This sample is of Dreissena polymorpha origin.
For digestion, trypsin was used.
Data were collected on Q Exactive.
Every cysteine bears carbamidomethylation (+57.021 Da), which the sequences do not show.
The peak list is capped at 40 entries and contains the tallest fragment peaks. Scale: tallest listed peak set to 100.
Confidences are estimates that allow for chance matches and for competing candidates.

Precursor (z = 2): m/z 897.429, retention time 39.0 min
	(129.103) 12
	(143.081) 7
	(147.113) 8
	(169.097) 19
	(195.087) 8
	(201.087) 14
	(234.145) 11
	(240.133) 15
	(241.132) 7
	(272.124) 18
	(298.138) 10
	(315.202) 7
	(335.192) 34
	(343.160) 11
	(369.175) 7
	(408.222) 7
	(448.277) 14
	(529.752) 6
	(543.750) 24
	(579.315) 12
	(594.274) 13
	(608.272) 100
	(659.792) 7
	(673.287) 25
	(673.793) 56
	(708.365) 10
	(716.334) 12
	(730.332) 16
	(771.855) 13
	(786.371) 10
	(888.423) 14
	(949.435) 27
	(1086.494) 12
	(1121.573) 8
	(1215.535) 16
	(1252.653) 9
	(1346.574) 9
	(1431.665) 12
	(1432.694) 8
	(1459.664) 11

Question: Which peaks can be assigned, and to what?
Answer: 129.103 [y1-H2O], 147.113 [y1], 234.145 [y2], 241.132 [b2-NH3], 335.192 [y3], 343.160 [internal-NDL], 448.277 [y4], 543.750 [b9^2], 579.315 [y5], 608.272 [b10^2], 673.287 [b6], 673.793 [b11^2], 708.365 [y6], 730.332 [b12^2], 771.855 [b13-H2O^2], 786.371 [b7], 888.423 [precursor-H2O^2], 949.435 [b8], 1086.494 [b9], 1121.573 [y9], 1215.535 [b10], 1346.574 [b11], 1431.665 [a12], 1459.664 [b12]

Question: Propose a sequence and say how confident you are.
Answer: TREGNDLYHEMITSK
Estimated probability: 99%
Other possibilities: none close

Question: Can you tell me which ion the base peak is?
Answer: mz=608.272; ion=b10^2; description=the first 10 residues (TREGNDLYHE), charge 2+